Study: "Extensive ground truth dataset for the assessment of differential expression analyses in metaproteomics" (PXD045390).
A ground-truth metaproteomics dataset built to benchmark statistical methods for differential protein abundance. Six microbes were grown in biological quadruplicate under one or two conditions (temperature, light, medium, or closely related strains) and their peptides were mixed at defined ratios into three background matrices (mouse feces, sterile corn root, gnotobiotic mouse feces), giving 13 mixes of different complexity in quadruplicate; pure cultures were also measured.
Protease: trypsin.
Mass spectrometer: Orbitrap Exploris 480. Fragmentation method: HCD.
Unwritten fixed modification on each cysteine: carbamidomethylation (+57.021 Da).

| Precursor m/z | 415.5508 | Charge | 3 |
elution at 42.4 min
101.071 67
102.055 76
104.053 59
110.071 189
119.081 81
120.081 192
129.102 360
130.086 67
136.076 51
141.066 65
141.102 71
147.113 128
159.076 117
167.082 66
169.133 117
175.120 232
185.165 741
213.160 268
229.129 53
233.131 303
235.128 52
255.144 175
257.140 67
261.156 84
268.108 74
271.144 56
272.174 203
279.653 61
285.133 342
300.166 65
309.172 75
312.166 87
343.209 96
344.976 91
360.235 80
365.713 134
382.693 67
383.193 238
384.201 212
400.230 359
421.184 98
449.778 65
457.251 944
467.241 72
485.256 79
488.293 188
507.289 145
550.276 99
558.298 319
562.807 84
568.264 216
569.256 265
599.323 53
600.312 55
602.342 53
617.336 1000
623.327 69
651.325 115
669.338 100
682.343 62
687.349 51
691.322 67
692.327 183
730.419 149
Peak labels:
y5: 457.251
y4: 400.230
b2: 285.133
y6: 558.298
y1: 175.120
b3: 384.201
y2: 272.174
immonium F: 120.081
immonium H: 110.071
y2-NH3: 255.144
b6-H2O: 669.338
y3: 343.209
b4: 485.256
b4-H2O: 467.241
a2: 257.140
y6++: 279.653
y6-NH3++: 271.144
y5++: 229.129
b6: 687.349
Leading candidate: FHVTTTTGGAPR
Probability correct: 99%
Mods: none
Molecular formula: C54H85N17O17
Calculated monoisotopic mass: 1243.6309 Da
Share of listed intensity explained: 36%
Bonds covered: 9 of 11
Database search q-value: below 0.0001
Order taken from the database: F1-H2